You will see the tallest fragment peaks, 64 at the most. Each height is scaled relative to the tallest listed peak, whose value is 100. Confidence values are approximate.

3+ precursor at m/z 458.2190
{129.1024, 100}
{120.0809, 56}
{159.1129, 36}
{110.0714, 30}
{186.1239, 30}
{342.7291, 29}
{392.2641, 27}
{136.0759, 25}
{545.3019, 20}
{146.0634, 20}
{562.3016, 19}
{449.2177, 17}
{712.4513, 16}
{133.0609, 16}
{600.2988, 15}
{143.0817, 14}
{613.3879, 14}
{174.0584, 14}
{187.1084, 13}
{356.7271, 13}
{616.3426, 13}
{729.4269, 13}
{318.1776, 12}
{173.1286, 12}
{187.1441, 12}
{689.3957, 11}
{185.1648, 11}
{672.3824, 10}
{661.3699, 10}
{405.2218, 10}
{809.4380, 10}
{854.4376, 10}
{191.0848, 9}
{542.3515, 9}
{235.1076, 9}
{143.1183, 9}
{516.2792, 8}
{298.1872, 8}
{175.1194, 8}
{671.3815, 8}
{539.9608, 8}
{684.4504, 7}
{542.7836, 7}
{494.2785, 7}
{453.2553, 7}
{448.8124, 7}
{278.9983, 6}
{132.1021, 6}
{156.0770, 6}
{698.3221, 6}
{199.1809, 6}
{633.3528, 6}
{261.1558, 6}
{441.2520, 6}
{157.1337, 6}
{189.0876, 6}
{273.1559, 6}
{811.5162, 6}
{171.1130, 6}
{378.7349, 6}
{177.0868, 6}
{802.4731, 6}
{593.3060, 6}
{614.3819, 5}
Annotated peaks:
120.0809,Imm-F
110.0714,Imm-H
146.0634,a1
600.2988,y11(2+)
174.0584,b1
672.3824,y7
405.2218,y8(2+)
809.4380,y8
516.2792,y6
542.7836,y10(2+)
177.0868,y2
Candidates, best first:
* (+42.01)-MDFQHRPGGKTG (0.99)
Elemental formula: C58H89N19O18S
Theoretical neutral mass: 1371.6354 Da
Precursor error: -0.1 ppm
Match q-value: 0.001
Protein: Splicing factor 3A subunit 2 (SF3A2, Q15428)
Order not fixed by the main ion series: F3-Q4, P7-K10, T11-G12
Likely also present: SLRGKAVVLMGKN/3 at m/z 458.27, with y1 133.0609, y2 261.1558, y3 318.1776, y4 449.2177, y5 562.3016, y6 661.3699, b7 712.4513, b8 811.5162

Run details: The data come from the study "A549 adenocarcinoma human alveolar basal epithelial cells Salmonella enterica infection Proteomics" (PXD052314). The study's record names Escherichia coli and Homo sapiens. Sample details: strain: A549; material: cells. No digest: the peptides were measured without adding a protease. Note that the data were acquired on Orbitrap Exploris 480 with HCD fragmentation.